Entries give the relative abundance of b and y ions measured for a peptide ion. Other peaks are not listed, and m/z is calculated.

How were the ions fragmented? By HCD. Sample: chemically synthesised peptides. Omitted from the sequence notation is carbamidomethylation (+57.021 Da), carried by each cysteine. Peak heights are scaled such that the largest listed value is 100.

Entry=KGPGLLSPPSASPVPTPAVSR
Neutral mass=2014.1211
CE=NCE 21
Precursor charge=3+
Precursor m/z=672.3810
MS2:
m/z = 265.1583, h = 3, ann = y5++
m/z = 364.2085, h = 43, ann = y7++
m/z = 424.2554, h = 1, ann = b9++
m/z = 462.2691, h = 33, ann = y9++
m/z = 467.7715, h = 2, ann = b10++
m/z = 503.2900, h = 7, ann = b11++
m/z = 505.7851, h = 12, ann = y10++
m/z = 529.3093, h = 9, ann = y5
m/z = 546.8060, h = 35, ann = b12++
m/z = 566.3661, h = 3, ann = b6
m/z = 595.3324, h = 23, ann = b13++
m/z = 630.3569, h = 2, ann = y6
m/z = 644.8666, h = 33, ann = b14++
m/z = 653.3981, h = 7, ann = b7
m/z = 681.8724, h = 3, ann = y14++
m/z = 727.4097, h = 100, ann = y7
m/z = 750.4509, h = 1, ann = b8
m/z = 826.4781, h = 5, ann = y8
m/z = 923.5309, h = 37, ann = y9
m/z = 934.5356, h = 3, ann = b10
m/z = 1005.5728, h = 9, ann = b11
m/z = 1010.5629, h = 4, ann = y10
m/z = 1092.6047, h = 29, ann = b12
m/z = 1288.7260, h = 11, ann = b14
$$$$

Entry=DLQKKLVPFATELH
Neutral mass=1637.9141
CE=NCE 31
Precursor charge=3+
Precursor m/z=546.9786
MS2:
m/z = 156.0768, h = 38, ann = y1
m/z = 229.1183, h = 14, ann = b2
m/z = 269.1608, h = 16, ann = y2
m/z = 357.1768, h = 6, ann = b3
m/z = 363.7291, h = 4, ann = b6++
m/z = 398.2034, h = 4, ann = y3
m/z = 407.7083, h = 100, ann = y7++
m/z = 413.2633, h = 14, ann = b7++
m/z = 457.2425, h = 2, ann = y8++
m/z = 461.7896, h = 3, ann = b8++
m/z = 485.2718, h = 2, ann = b4
m/z = 499.2511, h = 15, ann = y4
m/z = 535.3239, h = 2, ann = b9++
m/z = 570.2882, h = 37, ann = y5
m/z = 570.8424, h = 1, ann = b10++
m/z = 613.3668, h = 7, ann = b5
m/z = 641.8795, h = 4, ann = y11++
m/z = 685.8876, h = 3, ann = b12++
m/z = 705.9088, h = 2, ann = y12++
m/z = 717.3566, h = 24, ann = y6
m/z = 726.4509, h = 12, ann = b6
m/z = 742.4296, h = 1, ann = b13++
m/z = 814.4094, h = 41, ann = y7
m/z = 825.5193, h = 30, ann = b7
m/z = 913.4778, h = 1, ann = y8
$$$$

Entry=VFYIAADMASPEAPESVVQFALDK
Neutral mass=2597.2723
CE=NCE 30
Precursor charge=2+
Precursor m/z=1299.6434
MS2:
m/z = 247.1441, h = 35, ann = b2
m/z = 375.2238, h = 8, ann = y3
m/z = 410.2074, h = 56, ann = b3
m/z = 446.2609, h = 16, ann = y4
m/z = 523.2915, h = 7, ann = b4
m/z = 593.3293, h = 18, ann = y5
m/z = 594.3286, h = 17, ann = b5
m/z = 665.3657, h = 7, ann = b6
m/z = 721.3879, h = 36, ann = y6
m/z = 780.3926, h = 30, ann = b7
m/z = 820.4564, h = 30, ann = y7
m/z = 911.4332, h = 21, ann = b8
m/z = 982.4703, h = 10, ann = b9
m/z = 1006.5568, h = 8, ann = y9
m/z = 1232.6521, h = 67, ann = y11
m/z = 1303.6892, h = 17, ann = y12
m/z = 1529.7845, h = 100, ann = y14
m/z = 1616.8167, h = 42, ann = y15
m/z = 1687.8538, h = 9, ann = y16
$$$$

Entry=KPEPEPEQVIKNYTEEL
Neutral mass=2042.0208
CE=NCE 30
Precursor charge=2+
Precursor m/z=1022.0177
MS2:
m/z = 132.1019, h = 5, ann = y1
m/z = 226.1550, h = 45, ann = b2
m/z = 355.1976, h = 85, ann = b3
m/z = 491.2348, h = 10, ann = y4
m/z = 581.2930, h = 55, ann = b5
m/z = 654.2981, h = 10, ann = y5
m/z = 695.3723, h = 40, ann = b12++
m/z = 768.3410, h = 10, ann = y6
m/z = 776.9039, h = 35, ann = b13++
m/z = 807.3883, h = 20, ann = b7
m/z = 827.4278, h = 35, ann = b14++
m/z = 844.9225, h = 15, ann = y14++
m/z = 891.9491, h = 50, ann = b15++
m/z = 896.4360, h = 45, ann = y7
m/z = 909.4438, h = 10, ann = y15++
m/z = 935.4469, h = 25, ann = b8
m/z = 956.4703, h = 60, ann = b16++
m/z = 957.9702, h = 20, ann = y16++
m/z = 1009.5201, h = 10, ann = y8
m/z = 1034.5153, h = 60, ann = b9
m/z = 1147.5994, h = 100, ann = b10
m/z = 1275.6943, h = 25, ann = b11
m/z = 1462.7424, h = 10, ann = y12
$$$$

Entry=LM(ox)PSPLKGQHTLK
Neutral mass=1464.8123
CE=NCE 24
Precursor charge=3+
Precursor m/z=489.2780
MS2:
m/z = 261.1267, h = 14, ann = b2
m/z = 511.3113, h = 12, ann = y9++
m/z = 554.8273, h = 3, ann = y10++
m/z = 603.3537, h = 100, ann = y11++
m/z = 676.8714, h = 4, ann = y12++
m/z = 683.3835, h = 3, ann = y6
m/z = 1021.6153, h = 1, ann = y9
$$$$

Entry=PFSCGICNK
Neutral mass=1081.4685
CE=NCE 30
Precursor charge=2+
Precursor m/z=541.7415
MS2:
m/z = 147.1128, h = 12, ann = y1
m/z = 245.1284, h = 30, ann = b2
m/z = 261.1557, h = 10, ann = y2
m/z = 332.1605, h = 11, ann = b3
m/z = 376.1649, h = 1, ann = y6++
m/z = 421.1864, h = 29, ann = y3
m/z = 492.1911, h = 1, ann = b4
m/z = 534.2704, h = 4, ann = y4
m/z = 549.2126, h = 4, ann = b5
m/z = 591.2919, h = 19, ann = y5
m/z = 662.2966, h = 6, ann = b6
m/z = 751.3226, h = 20, ann = y6
m/z = 822.3273, h = 3, ann = b7
m/z = 838.3546, h = 100, ann = y7
m/z = 985.4230, h = 51, ann = y8
$$$$

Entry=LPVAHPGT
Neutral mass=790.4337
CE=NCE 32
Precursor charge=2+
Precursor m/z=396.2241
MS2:
m/z = 120.0655, h = 11, ann = y1
m/z = 177.0870, h = 2, ann = y2
m/z = 211.1441, h = 9, ann = b2
m/z = 274.1397, h = 100, ann = y3
m/z = 310.2125, h = 2, ann = b3
m/z = 339.6821, h = 67, ann = y7++
m/z = 381.2496, h = 2, ann = b4
m/z = 411.1987, h = 14, ann = y4
m/z = 482.2358, h = 27, ann = y5
m/z = 518.3085, h = 3, ann = b5
m/z = 581.3042, h = 44, ann = y6
m/z = 678.3569, h = 36, ann = y7
$$$$

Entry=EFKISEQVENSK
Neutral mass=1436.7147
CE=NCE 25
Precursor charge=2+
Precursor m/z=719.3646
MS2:
m/z = 147.1128, h = 7, ann = y1
m/z = 234.1448, h = 14, ann = y2
m/z = 277.1183, h = 8, ann = b2
m/z = 348.1878, h = 21, ann = y3
m/z = 405.2133, h = 21, ann = b3
m/z = 477.2303, h = 22, ann = y4
m/z = 518.2973, h = 45, ann = b4
m/z = 576.2988, h = 14, ann = y5
m/z = 581.3091, h = 83, ann = y10++
m/z = 605.3293, h = 8, ann = b5
m/z = 646.3119, h = 2, ann = b11++
m/z = 654.8433, h = 57, ann = y11++
m/z = 704.3574, h = 22, ann = y6
m/z = 734.3719, h = 7, ann = b6
m/z = 833.4000, h = 16, ann = y7
m/z = 862.4305, h = 3, ann = b7
m/z = 920.4319, h = 100, ann = y8
m/z = 961.4989, h = 5, ann = b8
m/z = 1033.5160, h = 58, ann = y9
m/z = 1090.5415, h = 5, ann = b9
m/z = 1161.6110, h = 8, ann = y10
m/z = 1204.5845, h = 3, ann = b10
m/z = 1291.6165, h = 3, ann = b11
$$$$

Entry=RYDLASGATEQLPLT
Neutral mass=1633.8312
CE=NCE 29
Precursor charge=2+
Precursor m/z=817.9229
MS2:
m/z = 233.1496, h = 8, ann = y2
m/z = 320.1717, h = 1, ann = b2
m/z = 330.2024, h = 89, ann = y3
m/z = 417.7089, h = 2, ann = b8++
m/z = 435.1987, h = 6, ann = b3
m/z = 443.2864, h = 10, ann = y4
m/z = 468.2327, h = 5, ann = b9++
m/z = 532.7540, h = 5, ann = b10++
m/z = 548.2827, h = 4, ann = b4
m/z = 596.7833, h = 6, ann = b11++
m/z = 619.3198, h = 9, ann = b5
m/z = 653.3253, h = 14, ann = b12++
m/z = 701.8517, h = 4, ann = b13++
m/z = 706.3519, h = 6, ann = b6
m/z = 758.3937, h = 1, ann = b14++
m/z = 763.3734, h = 5, ann = b7
m/z = 834.4105, h = 15, ann = b8
m/z = 935.4581, h = 11, ann = b9
m/z = 1064.5007, h = 16, ann = b10
m/z = 1192.5593, h = 40, ann = b11
m/z = 1305.6433, h = 100, ann = b12
$$$$

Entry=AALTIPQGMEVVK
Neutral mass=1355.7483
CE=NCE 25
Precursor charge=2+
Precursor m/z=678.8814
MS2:
m/z = 143.0815, h = 1, ann = b2
m/z = 256.1656, h = 5, ann = b3
m/z = 357.2133, h = 16, ann = b4
m/z = 444.2364, h = 9, ann = y8++
m/z = 470.2973, h = 7, ann = b5
m/z = 500.7784, h = 3, ann = y9++
m/z = 607.8443, h = 2, ann = y11++
m/z = 662.3542, h = 2, ann = y6
m/z = 887.4655, h = 100, ann = y8
m/z = 1000.5496, h = 8, ann = y9
m/z = 1101.5973, h = 8, ann = y10
$$$$